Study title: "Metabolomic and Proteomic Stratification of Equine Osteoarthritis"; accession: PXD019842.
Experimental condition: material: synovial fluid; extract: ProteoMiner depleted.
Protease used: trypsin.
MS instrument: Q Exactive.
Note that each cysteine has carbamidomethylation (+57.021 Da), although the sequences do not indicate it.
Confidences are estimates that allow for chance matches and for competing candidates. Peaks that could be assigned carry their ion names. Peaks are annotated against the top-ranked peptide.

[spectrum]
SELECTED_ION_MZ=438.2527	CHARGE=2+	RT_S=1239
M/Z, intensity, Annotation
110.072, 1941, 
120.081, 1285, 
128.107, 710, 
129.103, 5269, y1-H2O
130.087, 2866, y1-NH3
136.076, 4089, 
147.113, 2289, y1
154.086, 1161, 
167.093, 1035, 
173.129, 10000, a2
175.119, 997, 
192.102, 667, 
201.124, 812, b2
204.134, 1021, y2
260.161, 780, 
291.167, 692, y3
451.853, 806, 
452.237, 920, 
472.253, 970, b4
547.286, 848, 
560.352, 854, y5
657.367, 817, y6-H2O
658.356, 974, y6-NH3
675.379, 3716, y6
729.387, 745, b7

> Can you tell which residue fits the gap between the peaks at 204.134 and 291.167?
The observed gap, 87.033, agrees with the residue mass of serine (S), 87.032.

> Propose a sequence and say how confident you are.
1. SIDRLSGK | 0.99